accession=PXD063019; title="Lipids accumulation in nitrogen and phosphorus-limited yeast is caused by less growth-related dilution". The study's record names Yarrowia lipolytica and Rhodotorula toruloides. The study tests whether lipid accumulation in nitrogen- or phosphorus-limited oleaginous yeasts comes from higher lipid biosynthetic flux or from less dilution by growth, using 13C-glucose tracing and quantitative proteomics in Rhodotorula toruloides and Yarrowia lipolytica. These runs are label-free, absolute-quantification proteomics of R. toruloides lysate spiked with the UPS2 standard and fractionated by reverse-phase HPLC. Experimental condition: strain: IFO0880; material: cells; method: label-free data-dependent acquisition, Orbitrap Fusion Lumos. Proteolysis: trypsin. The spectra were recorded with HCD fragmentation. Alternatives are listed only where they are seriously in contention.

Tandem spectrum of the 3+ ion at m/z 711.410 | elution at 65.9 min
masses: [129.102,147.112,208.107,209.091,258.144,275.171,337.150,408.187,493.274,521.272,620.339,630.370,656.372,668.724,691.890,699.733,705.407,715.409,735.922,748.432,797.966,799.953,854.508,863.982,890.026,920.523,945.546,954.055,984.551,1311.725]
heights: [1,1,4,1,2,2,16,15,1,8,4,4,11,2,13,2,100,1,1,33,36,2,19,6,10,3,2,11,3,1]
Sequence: QPQALVLAPTRELAQQIQK
Confidence: 99%
Explained intensity: 98%; Bonds covered: 11 of 18; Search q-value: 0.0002
Fragment annotation: 129.102 y1-H2O | 147.112 y1 | 208.107 b2-H2O | 209.091 b2-NH3 | 258.144 y2-NH3 | 275.171 y2 | 337.150 b3-NH3 | 408.187 b4-NH3 | 521.272 b5-NH3 | 620.339 b6-NH3 | 656.372 y11++ | 668.724 y18+++ | 691.890 y12++ | 705.407 precursor-H2O+++ | 715.409 y6 | 735.922 b14-H2O++ | 748.432 y13++ | 797.966 y14++ | 799.953 b15-H2O++ | 854.508 y15++ | 863.982 b16-H2O++ | 890.026 y16++ | 920.523 b17-H2O++ | 945.546 y17-NH3++ | 954.055 y17++ | 984.551 b18-H2O++ | 1311.725 y11